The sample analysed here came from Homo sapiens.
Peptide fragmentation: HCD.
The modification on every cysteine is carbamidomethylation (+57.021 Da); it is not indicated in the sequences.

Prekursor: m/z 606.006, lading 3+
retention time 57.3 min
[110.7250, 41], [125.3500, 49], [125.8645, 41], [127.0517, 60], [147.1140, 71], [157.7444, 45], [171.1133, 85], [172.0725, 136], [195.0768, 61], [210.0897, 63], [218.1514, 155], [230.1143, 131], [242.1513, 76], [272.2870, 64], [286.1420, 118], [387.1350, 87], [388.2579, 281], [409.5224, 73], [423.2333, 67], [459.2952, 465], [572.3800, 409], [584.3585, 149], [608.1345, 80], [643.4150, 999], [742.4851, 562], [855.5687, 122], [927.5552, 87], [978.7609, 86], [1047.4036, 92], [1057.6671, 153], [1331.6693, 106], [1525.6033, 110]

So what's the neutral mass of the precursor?
A neutral mass of 1814.996 Da follows from (m/z − 1.00728) × 3.

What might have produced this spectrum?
{"GNMTQVQTTLVALAGLAK": "99%"}

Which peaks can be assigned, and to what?
- y1, 147.1140
- y2, 218.1514
- y4, 388.2579
- y5, 459.2952
- y6, 572.3800
- y7, 643.4150
- y8, 742.4851
- y9, 855.5687
- y11, 1057.6671
- b2, 172.0725
- y12-H2O++, 584.3585
- b4-NH3, 387.1350
- internal VA, 171.1133
- internal TQ, 230.1143
- internal LAG, 242.1513